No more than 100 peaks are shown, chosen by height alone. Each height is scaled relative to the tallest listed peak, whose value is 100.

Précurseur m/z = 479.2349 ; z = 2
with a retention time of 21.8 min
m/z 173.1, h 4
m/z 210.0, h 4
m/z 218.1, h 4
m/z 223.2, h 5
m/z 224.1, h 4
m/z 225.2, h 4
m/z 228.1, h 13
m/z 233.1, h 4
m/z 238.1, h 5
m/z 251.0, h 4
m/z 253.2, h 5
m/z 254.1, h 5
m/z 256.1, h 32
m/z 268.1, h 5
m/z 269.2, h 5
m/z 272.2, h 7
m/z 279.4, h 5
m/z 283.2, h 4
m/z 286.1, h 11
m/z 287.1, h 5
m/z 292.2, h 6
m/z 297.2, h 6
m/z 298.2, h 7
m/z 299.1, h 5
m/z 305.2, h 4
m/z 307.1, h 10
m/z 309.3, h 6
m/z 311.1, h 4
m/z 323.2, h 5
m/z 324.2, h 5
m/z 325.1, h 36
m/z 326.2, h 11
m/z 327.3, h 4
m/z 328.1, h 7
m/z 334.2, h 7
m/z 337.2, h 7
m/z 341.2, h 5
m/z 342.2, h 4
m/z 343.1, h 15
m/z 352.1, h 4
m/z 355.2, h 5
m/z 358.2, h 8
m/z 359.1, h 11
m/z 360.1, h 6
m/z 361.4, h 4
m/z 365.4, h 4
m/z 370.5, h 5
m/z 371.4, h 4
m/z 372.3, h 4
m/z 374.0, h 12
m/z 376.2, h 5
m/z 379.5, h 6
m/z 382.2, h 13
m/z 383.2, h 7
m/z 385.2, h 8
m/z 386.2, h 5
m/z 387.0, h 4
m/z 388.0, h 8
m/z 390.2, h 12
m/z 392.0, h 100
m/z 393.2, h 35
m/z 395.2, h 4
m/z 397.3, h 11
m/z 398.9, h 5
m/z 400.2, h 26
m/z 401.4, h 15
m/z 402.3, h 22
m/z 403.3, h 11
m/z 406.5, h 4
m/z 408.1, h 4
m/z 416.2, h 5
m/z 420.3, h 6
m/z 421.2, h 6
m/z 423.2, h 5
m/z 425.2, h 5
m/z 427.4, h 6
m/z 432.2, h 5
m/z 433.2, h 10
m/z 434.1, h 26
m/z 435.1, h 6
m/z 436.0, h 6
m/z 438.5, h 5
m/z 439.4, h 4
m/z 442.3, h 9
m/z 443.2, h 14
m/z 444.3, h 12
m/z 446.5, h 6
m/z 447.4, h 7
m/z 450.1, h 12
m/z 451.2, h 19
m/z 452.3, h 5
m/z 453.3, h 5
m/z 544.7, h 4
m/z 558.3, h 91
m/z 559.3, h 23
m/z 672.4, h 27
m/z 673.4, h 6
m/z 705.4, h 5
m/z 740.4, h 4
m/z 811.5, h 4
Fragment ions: y2 +AK 218.1, y4 +GD 390.2, y6 +PA 558.3, y7 +N 672.4, b2 +GD 173.1, b3 +L 286.1, b4 +N 400.2, b8 740.4, y5-H2O 443.2, b3-H2O 268.1, b4-H2O 382.2, y6 isotope 559.3, y7 isotope 673.4
Putative peptide: GDLNPAGDAK (confident, 99%)
Elemental formula: C39H64N12O16
Theoretical neutral mass: 956.4563 Da
Precursor mass error: -1.1 ppm
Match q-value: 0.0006
From protein: Phospholipase B-like (TCDM_06484, V5BL53)
Precursor neutral mass: 956.455 Da

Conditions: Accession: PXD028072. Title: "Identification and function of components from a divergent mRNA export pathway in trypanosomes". The analysed material came from Trypanosoma cruzi Dm28c. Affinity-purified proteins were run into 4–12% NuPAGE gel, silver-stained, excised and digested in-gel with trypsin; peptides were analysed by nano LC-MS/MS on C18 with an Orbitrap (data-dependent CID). Experimental condition: strain: Dm28c; treatment: pull-down bait TceIF4AIII. Proteolytic enzyme: trypsin. Spectrometer: LTQ Orbitrap XL ETD. The fragment scans are low resolution (about ±0.5 m/z).